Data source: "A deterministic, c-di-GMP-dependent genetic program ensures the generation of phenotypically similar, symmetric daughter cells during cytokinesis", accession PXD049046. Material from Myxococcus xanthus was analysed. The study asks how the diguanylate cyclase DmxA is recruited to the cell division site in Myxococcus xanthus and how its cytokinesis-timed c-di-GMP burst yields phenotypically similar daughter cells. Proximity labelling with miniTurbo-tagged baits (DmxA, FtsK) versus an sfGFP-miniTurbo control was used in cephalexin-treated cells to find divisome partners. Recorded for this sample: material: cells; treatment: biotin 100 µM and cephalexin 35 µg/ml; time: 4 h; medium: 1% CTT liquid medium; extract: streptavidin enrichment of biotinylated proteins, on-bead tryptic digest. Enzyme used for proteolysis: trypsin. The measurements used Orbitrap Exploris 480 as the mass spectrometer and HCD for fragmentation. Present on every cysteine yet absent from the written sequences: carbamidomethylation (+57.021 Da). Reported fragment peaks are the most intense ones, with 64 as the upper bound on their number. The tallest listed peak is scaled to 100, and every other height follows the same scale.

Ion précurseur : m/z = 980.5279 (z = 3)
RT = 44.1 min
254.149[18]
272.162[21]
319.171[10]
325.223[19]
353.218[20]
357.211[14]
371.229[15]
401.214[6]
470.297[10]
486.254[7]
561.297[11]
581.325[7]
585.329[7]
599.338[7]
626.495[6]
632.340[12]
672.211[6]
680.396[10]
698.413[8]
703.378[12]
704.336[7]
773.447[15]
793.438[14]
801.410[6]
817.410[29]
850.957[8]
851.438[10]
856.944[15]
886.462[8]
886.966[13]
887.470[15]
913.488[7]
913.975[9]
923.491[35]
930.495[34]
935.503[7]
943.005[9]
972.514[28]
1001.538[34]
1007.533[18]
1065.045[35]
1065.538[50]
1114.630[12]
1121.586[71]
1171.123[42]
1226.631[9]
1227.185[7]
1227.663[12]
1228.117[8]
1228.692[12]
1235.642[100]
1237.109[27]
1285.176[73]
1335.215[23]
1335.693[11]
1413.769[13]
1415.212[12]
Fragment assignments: 254.149 (b3-H2O); 272.162 (b3); 319.171 (y3); 353.218 (b4-H2O); 357.211 (GTVV internal); 371.229 (b4); 470.297 (b5); 561.297 (y5); 581.325 (b6-H2O); 599.338 (b6); 632.340 (y6); 680.396 (b7-H2O); 698.413 (b7); 703.378 (y7); 793.438 (y15^2); 817.410 (y8); 850.957 (y16^2); 856.944 (b16^2); 886.462 (y17^2); 886.966 (y17^2 13C); 887.470 (y17^2 13C2); 913.488 (b17^2); 930.495 (y9); 943.005 (y18^2); 1001.538 (y10); 1007.533 (y19^2); 1065.045 (y20^2); 1065.538 (y20^2 13C); 1114.630 (y11); 1121.586 (y21^2); 1171.123 (y22^2); 1226.631 (y23-H2O^2); 1235.642 (y23^2); 1285.176 (y24^2); 1413.769 (y27^2)
Call: IGTVVEVIDEIADRSDLLALNAALEGSR 0.99
Mods: none; Formula: C126H215N35O45; Explained intensity: 74%; Bonds covered: 21 of 27; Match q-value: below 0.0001; Measured neutral mass: 2938.562 Da; Residues the ladder does not order: G2-T3, R14-D16, L24-E25, G26-R28